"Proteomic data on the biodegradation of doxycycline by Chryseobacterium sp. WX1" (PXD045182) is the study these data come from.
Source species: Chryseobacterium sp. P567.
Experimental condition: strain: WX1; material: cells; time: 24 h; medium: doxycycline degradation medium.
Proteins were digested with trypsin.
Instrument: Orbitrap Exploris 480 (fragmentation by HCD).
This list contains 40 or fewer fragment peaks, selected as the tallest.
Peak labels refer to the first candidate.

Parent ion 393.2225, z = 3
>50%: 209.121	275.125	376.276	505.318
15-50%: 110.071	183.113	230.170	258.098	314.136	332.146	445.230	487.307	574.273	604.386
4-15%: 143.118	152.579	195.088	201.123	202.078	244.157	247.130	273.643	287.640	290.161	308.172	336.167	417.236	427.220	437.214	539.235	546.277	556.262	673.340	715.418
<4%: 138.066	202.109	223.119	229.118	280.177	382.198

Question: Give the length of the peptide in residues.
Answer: Residue count: 8.

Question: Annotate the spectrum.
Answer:
376.276  y1 +K[TMT6plex]
505.318  y2 +E
604.386  y3 +V
275.125  b2 +HH
138.066  b2^2
332.146  b3 +G
445.230  b4 +I
223.119  b4^2
574.273  b5 +E
287.640  b5^2
673.340  b6 +V
487.307  y2-H2O
244.157  y2-H2O^2
715.418  y4-H2O
314.136  b3-H2O
427.220  b4-H2O
556.262  b5-H2O
247.130  a2
417.236  a4
546.277  a5
195.088  int. HG
201.123  int. EV-CO
229.118  int. EV
308.172  int. HGI
437.214  int. HGIE
110.071  imm. H
230.170  whole tag

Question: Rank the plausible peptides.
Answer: HHGIEVEK[TMT6plex]
P(correct): 0.99
Other contenders: none found

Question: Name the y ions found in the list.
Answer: y1, y2 and y3.

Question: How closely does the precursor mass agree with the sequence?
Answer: The deviation from the calculated m/z of 393.2224 is +0.2 ppm.

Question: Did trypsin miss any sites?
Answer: No missed sites.